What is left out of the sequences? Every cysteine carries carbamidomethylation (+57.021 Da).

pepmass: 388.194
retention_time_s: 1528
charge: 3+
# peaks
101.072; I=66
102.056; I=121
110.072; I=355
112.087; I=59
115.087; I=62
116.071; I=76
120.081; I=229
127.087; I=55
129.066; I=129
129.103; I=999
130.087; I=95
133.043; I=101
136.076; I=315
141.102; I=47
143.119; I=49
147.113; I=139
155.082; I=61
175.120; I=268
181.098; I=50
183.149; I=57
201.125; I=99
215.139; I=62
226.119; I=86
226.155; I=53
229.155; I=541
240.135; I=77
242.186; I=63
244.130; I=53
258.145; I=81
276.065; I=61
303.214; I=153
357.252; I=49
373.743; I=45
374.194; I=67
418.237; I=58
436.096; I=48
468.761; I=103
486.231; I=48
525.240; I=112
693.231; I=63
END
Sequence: LKECCDKPL
Probability correct: 0.70
Other candidates: none
Peak assignments: 102.06 (Imm-E); 133.04 (Imm-C(cam)); 229.16 (y2); 242.19 (b2); 357.25 (y3); 525.24 (y8++)

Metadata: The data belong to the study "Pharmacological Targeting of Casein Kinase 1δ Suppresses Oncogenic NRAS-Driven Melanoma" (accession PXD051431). Species: Homo sapiens. Digested with trypsin. Instrument and fragmentation method: Q Exactive, HCD.